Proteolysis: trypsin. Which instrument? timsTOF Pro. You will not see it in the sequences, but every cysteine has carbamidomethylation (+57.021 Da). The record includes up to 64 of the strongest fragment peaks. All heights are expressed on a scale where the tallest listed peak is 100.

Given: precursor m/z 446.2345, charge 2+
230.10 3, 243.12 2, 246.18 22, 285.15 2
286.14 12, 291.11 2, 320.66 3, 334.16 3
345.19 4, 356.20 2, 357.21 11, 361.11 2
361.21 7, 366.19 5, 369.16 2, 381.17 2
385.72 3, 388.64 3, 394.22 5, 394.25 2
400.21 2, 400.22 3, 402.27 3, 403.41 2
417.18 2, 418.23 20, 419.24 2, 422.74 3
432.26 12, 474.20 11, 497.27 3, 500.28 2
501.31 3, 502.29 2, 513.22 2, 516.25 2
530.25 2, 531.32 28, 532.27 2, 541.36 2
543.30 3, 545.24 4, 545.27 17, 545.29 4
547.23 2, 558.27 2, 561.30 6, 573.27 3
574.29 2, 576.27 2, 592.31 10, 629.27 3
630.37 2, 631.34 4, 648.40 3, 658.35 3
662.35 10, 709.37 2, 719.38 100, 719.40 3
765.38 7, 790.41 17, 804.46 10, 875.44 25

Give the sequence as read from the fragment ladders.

For the precursor at m/z 446.2345 in charge state 2+, the neutral mass is 890.454 Da.

y series read C-terminus first; origin at water plus a proton (19.018):
y2 246.18: +227.16 = possibly K + V (order not shown)
y3 361.21: +115.03 = D
y4 418.23: +57.02 = G
y5 531.32: +113.09 = L/I
y6 662.35: +131.03 = M
y7 719.38: +57.03 = G
y8 790.41: +71.03 = A
Delta (MH+ - last y): 101.05 = T

These singly charged ions give only part of the sequence: TAGMLGD{227.16}. L = Leu or Ile.

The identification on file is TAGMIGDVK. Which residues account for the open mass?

Gap 227.16 -> VK (227.163)
Its calculated mass is 890.453 Da, and the precursor gives 890.454.

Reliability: 99%
Marked peaks:
- 719.38: y7
- 531.32: y5
- 246.18: y2
- 418.23: y4
- 790.41: y8
- 286.14: IGD internal
- 662.35: y6
- 361.21: y3
- 400.22: y4-H2O
- 417.18: MIGD internal